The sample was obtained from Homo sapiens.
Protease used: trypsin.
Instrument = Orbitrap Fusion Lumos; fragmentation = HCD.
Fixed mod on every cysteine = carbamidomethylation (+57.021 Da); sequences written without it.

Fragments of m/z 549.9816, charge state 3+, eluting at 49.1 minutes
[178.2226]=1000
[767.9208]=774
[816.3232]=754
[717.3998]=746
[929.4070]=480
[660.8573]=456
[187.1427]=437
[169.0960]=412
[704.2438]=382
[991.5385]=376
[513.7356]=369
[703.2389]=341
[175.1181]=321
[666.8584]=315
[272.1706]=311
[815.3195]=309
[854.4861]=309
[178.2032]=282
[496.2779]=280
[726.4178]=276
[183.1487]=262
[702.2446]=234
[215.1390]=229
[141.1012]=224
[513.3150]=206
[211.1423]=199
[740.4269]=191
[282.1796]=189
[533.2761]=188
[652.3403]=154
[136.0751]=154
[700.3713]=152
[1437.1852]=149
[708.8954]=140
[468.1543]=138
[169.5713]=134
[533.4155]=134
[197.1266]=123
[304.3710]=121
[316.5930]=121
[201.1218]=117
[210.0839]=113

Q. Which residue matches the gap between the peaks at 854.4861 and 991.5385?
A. A residue mass of 137.0589, that of histidine (H), matches the observed gap of 137.0524.

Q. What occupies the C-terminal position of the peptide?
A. Arginine (R).

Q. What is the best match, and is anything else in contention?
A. ITLSK(+114.04)HQNVQLPR
Confidence in the match: secure, 99%

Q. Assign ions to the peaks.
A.
y1	175.1181
internal LP-CO	183.1487
a2	187.1427
b2-H2O	197.1266
internal LS	201.1218
internal LP	211.1423
b2	215.1390
y2	272.1706
y8^2	496.2779
y4	513.3150
y10-NH3^2	652.3403
y10^2	660.8573
y11-NH3^2	708.8954
y11^2	717.3998
y6	726.4178
y12^2	767.9208
y7	854.4861
y8	991.5385

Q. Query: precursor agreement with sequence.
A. The theoretical value, m/z 549.9812, yields a relative error of +0.8 ppm.

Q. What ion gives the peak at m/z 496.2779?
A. m/z 496.2779 is labelled y8^2, which refers to the last 8 residues (HQNVQLPR), charge 2+.

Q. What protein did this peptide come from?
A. Polypyrimidine tract-binding protein 1 (PTBP1, P26599), residues 432 to 444.